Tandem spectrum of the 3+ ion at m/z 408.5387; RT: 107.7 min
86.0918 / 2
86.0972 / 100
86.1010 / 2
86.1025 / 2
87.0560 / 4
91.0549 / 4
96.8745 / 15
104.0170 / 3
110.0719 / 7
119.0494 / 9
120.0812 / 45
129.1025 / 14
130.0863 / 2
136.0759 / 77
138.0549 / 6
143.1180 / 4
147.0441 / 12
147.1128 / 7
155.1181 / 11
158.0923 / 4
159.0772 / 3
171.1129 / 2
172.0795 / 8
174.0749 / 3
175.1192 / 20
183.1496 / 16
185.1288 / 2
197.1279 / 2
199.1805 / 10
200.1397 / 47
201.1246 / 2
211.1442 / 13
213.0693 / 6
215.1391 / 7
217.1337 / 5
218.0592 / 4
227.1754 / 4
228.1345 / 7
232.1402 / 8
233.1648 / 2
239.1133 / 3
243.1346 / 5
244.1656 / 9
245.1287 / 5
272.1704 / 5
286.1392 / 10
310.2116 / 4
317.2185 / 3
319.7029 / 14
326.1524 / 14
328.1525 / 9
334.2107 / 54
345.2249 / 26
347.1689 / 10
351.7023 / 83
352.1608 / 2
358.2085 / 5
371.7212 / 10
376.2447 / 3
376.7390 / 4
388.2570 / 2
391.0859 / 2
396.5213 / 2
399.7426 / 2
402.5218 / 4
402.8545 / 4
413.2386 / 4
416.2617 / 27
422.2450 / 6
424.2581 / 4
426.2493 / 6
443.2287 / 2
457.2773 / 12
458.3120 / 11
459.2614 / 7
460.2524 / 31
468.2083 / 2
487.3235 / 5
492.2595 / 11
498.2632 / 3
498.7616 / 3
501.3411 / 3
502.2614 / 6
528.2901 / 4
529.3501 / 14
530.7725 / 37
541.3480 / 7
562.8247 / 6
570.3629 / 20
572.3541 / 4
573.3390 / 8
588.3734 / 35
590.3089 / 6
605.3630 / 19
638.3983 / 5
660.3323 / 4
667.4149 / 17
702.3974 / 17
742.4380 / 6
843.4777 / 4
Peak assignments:
| m/z | ion |
|---|---|
| 86.10 | imm(L/I) |
| 110.07 | imm(H) |
| 120.08 | imm(F) |
| 136.08 | imm(Y) |
| 158.09 | y1-NH3 |
| 175.12 | y1 |
| 232.14 | y2 |
| 345.22 | y3 |
| 371.72 | y6 2+ |
| 413.24 | y7-H2O 2+ |
| 422.25 | y7 2+ |
| 458.31 | y4 |
| 502.26 | y8 2+ |
| 530.77 | y9 2+ |
| 742.44 | y6 |
| 843.48 | y7 |
Sequences that fit: {"YGC[Carbamidomethyl]THFIIGR": 0.99}
Monoisotopic mass: 1222.5917 Da; Intensity explained: 32%; Bond coverage: 8 of 9; Measured neutral mass: 1222.594 Da; Termini: one end was not made by the enzyme

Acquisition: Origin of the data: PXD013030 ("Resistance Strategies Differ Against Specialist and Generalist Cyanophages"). Experimental condition: organism: Synechococcus; treatment: cyanophage infection. Digestion: trypsin. Instrument = Q Exactive; fragmentation = HCD.